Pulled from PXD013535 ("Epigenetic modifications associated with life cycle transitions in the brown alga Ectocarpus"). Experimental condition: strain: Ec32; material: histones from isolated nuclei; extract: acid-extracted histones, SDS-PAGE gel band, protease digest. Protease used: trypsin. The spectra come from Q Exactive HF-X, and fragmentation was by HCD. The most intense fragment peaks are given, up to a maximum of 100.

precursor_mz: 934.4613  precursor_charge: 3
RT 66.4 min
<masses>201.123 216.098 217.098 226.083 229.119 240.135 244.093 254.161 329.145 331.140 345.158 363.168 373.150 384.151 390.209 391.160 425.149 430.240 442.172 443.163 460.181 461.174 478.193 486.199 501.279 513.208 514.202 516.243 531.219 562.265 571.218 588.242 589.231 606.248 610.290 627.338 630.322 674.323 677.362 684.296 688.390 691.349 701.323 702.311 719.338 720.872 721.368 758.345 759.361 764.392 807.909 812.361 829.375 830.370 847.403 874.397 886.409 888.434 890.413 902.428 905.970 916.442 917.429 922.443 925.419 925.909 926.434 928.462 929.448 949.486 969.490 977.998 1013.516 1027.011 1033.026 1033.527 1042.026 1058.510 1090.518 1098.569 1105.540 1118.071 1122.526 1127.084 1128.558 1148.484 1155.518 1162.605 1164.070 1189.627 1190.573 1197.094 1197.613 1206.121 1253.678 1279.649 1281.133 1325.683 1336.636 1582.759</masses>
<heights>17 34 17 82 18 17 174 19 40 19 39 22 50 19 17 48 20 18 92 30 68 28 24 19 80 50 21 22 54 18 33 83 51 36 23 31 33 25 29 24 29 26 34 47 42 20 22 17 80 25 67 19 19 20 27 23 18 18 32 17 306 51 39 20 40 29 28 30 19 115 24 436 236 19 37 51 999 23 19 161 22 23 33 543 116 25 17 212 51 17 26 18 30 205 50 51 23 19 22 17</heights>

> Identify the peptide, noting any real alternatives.
ENFSAGLGAGSPVSSSPLLRDEEAPTGR (very high)

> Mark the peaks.
y4	430.240
y5 +A	501.279
y6 +E	630.322
y7 +E	759.361
y8 +D	874.397
y12^2+	677.362
y13^2+ +S	720.872
y14^2+ +S	764.392
y15^2+ +S	807.909
y17^2+ +PV	905.970
y18^2+ +S	949.486
y19^2+ +G	977.998
y20^2+ +A	1013.516
y21^2+ +G	1042.026
y22^2+ +L	1098.569
y23^2+ +G	1127.084
y24^2+ +A	1162.605
y25^2+ +S	1206.121
y26^2+ +F	1279.649
b2 +EN	244.093
b3 +F	391.160
b4 +S	478.193
b6 +AG	606.248
b7 +L	719.338
b9 +GA	847.403
y19-17^2+	969.490
y21-18^2+	1033.026
y23-18^2+	1118.071
b2-18	226.083
b3-18	373.150
b4-18	460.181
b5-18	531.219
b6-18	588.242
b6-17	589.231
b7-18	701.323
b7-17	702.311
b8-18	758.345
b9-17	830.370
b10-18	886.409
a2	216.098
a3	363.168
precursor-18^3+	928.462
y13^2+ isotope	721.368
y21-18^2+ isotope	1033.527

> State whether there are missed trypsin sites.
The peptide has 1, after R20.

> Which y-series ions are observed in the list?
y4, y5, y6, y7, y8, y12, y13, y14, y15, y17, y18, y19, y20, y21, y22, y23, y24, y25 and y26.

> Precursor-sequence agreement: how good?
Error -0.2 ppm vs. calculated m/z 934.4615.